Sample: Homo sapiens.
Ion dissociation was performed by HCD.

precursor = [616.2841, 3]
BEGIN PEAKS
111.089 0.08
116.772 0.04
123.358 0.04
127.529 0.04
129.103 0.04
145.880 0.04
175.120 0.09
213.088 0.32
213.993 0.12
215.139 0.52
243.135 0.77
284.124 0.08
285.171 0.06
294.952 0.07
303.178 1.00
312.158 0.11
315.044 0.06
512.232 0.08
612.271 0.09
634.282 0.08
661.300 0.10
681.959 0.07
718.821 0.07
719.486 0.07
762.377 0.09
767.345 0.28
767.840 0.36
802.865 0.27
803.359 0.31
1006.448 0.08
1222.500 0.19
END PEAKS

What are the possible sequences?
LEAPDVSEEDKSEDQR 0.99

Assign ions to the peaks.
303.178 y2 | 243.135 b2 | 215.139 a2 | 767.840 y13^2 isotope | 213.088 internal PD | 767.345 y13^2 | 802.865 y14^2 | 312.158 internal PDV | 661.300 y11^2 | 762.377 y6 | 175.120 y1 | 1006.448 y8 | 284.124 internal APD | 634.282 y5 | 285.171 y2-H2O

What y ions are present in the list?
y1, y2, y5, y6, y8, y11, y13 and y14.

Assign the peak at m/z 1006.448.
The peak at m/z 1006.448 is assigned to y8, which represents the last 8 residues (EDKSEDQR), charge 1+.